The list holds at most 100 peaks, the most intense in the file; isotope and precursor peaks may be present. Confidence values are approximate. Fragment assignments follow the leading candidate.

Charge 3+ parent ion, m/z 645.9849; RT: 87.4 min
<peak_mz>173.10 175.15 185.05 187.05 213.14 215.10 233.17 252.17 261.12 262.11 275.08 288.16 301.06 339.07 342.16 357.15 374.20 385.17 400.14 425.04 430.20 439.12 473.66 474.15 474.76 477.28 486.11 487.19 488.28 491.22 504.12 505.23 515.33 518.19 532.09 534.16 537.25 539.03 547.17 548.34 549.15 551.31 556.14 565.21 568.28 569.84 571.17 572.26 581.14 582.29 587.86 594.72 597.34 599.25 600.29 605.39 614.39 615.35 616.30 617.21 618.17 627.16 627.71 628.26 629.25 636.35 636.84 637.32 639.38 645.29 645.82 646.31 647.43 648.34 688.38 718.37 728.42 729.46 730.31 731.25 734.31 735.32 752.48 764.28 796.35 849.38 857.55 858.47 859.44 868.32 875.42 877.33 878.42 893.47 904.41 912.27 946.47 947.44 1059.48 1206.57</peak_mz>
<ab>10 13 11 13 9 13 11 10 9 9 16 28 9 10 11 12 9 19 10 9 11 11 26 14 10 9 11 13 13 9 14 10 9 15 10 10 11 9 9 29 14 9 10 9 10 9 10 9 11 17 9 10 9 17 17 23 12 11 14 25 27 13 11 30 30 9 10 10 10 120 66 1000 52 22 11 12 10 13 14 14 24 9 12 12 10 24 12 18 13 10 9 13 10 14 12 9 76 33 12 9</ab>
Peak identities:
175.15,y1
288.16,y2
605.39,y5
734.31,y6
849.38,y7
946.47,y8
473.66,y8++
1059.48,y9
1206.57,y10
904.41,y15++
357.15,b3
617.21,b5
730.31,b6
877.33,b7
385.17,y3-H2O
599.25,b5-H2O
215.10,a2
735.32,y6 iso1
947.44,y8 iso1
Sequences that fit:
  ELNM(ox)IIM(ox)LPDETTDLR - very high, 99%
Modified residues: oxidation on M4 and oxidation on M7 | Calculated mass: 1934.9329 Da | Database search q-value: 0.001 | Protein match: Serpin B6 (SERPINB6, P35237) | Location: 227-242 | Organism: Homo sapiens | Observed mass: 1934.933 Da | Stretches of unproven order: L2-N3, M4-I5, T12-D14

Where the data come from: The biological source of the sample is Homo sapiens. Sample details: clinical group: ovarian surgery patients. Digestion was done with trypsin. Instrument used: Orbitrap Eclipse. Fragmentation used: HCD. Fragment tolerance: 0.5 m/z.